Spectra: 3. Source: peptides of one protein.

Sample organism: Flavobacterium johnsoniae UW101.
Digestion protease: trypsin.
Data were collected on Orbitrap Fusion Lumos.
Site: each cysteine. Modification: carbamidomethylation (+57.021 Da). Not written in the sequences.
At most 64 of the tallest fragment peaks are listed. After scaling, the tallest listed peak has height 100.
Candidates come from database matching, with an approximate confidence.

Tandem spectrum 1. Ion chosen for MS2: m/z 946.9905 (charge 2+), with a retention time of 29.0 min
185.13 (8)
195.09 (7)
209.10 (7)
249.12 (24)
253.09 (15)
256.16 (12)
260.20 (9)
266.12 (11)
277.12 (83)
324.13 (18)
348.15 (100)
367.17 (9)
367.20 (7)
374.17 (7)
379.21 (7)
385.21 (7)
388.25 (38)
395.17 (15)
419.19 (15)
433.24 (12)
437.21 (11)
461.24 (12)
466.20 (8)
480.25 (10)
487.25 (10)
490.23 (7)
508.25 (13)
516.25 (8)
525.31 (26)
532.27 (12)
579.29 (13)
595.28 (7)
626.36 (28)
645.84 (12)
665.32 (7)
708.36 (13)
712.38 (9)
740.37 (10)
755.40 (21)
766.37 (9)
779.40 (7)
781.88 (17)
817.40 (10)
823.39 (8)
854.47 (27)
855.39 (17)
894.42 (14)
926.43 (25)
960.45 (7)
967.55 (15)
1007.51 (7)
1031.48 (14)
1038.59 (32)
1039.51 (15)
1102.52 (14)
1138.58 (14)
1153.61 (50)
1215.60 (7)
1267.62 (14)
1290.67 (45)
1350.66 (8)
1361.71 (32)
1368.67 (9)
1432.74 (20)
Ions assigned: 348.15 b3, 277.12 b2, 1153.61 y11, 1290.67 y12, 388.25 y4, 1361.71 y13, 1038.59 y10, 626.36 y6, 854.47 y8, 525.31 y5, 926.43 b9, 249.12 a2, 755.40 y7, 1432.74 y14, 324.13 AHD internal, 855.39 b8, 781.88 b15^2+, 395.17 AAHD internal, 253.09 HD internal, 1039.51 b10, 967.55 y9, 1138.58 b11, 1267.62 b12, 708.36 y14-17^2+, 433.24 a4, 645.84 y12^2+, 256.16 ALA internal, 461.24 b4, 532.27 b5, 437.21 HDAI internal, 266.12 HGA internal, 817.40 b16^2+, 740.37 b7, 260.20 y2, 1368.67 b13, 367.17 THGA internal, 712.38 a7, 185.13 AL internal, 1350.66 b13-18, 195.09 HG internal, 209.10 AH internal, 379.21 HGAL internal, 385.21 EALA internal
Interpretation: FEALAAHDAIVETHGALK
Posterior probability: 99%
Other candidates: none

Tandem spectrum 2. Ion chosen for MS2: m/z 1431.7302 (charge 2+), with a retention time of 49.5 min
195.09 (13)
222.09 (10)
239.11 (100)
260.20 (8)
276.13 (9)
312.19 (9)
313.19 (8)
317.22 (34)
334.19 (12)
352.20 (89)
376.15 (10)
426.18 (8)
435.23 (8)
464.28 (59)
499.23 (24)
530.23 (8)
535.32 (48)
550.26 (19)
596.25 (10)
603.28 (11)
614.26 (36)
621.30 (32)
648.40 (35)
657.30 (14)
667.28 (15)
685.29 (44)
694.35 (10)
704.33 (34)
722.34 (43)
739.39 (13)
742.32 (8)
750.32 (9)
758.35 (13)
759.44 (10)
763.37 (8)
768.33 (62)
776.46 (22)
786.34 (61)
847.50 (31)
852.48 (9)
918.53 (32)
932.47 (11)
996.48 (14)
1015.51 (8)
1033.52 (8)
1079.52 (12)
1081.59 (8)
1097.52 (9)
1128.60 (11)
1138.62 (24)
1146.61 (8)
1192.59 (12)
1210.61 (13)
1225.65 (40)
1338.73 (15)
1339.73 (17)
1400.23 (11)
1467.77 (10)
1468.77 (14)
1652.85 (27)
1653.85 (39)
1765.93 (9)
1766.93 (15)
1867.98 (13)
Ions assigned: 239.11 b2, 352.20 b3, 768.33 b7-18, 786.34 b7, 464.28 y4, 535.32 y5, 685.29 b6, 722.34 b7-64, 1225.65 y12, 1653.85 y16 M+1, 614.26 b5, 648.40 y6, 317.22 y3, 621.30 b6-64, 918.53 y9, 847.50 y8, 1652.85 y16, 499.23 b4, 1138.62 y11, 776.46 y7, 550.26 b5-64, 1339.73 y13 M+1, 667.28 b6-18, 1338.73 y13, 1766.93 y17 M+1, 996.48 b9, 657.30 a6, 1468.77 y14 M+1, 758.35 a7, 1210.61 b11, 1192.59 b11-18, 334.19 b3-18, 1079.52 b10-18, 932.47 b9-64, 596.25 b5-18, 759.44 y7-17, 1467.77 y14, 376.15 LM(ox)D internal, 312.19 TPL internal, 1765.93 y17, 276.13 AFG internal, 1097.52 b10, 1081.59 y10, 435.23 b4-64, 1146.61 b11-64, 1033.52 b10-64, 313.19 AQL internal, 260.20 y2
Interpretation: THLM(ox)DATPLTLGQEISGYAAQLAFGLK
Posterior probability: 99%
Other candidates: none

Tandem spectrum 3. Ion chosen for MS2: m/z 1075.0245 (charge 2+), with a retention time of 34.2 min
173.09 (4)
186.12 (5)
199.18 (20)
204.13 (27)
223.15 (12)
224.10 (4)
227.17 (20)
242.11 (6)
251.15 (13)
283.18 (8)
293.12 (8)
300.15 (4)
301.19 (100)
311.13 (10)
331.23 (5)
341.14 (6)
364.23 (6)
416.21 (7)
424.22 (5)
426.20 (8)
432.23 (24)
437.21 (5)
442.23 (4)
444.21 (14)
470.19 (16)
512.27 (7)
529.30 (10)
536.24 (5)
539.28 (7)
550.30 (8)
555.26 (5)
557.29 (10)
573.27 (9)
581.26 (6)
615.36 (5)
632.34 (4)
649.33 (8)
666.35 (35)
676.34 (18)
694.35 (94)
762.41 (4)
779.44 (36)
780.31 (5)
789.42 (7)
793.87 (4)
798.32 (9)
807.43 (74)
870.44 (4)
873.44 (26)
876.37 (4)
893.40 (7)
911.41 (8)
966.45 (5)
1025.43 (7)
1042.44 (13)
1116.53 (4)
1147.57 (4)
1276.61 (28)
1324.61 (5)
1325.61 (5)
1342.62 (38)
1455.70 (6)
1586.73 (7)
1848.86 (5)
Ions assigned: 301.19 y3, 694.35 b7, 807.43 b8, 1342.62 y13, 779.44 a8, 666.35 a7, 1276.61 b12, 204.13 y2, 873.44 y9, 432.23 y4, 676.34 b7-18, 470.19 PENE internal, 444.21 b5, 251.15 IH internal, 223.15 IH-28 internal, 557.29 b6, 529.30 a6, 573.27 PGSSIM internal, 426.20 b5-18, 283.18 y3-18, 416.21 a5, 789.42 b8-18, 1586.73 b16-18, 539.28 b6-18, 364.23 IHI internal, 341.14 PEN internal, 242.11 PGS internal, 1455.70 y14, 437.21 GEIH internal, 1848.86 b18, 1325.61 y13-17, 1324.61 y13-18, 186.12 y2-18, 1116.53 y11, 632.34 y6, 442.23 PGSSI internal, 300.15 IGE internal, 793.87 b16-18^2+, 224.10 PGS-18 internal, 1147.57 b11
Interpretation: SGIGEIHIPENEPGSSIMPGK
Posterior probability: 99%
Other candidates: none

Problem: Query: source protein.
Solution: Fumarate hydratase class II (fumC, A5FAJ1).

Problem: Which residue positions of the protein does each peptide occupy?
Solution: THLMDATPLTLGQEISGYAAQLAFGLK (188-214), FEALAAHDAIVETHGALK (266-283), SGIGEIHIPENEPGSSIMPGK (305-325).

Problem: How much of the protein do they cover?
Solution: Residue count: 66 covered of 461 total (14%).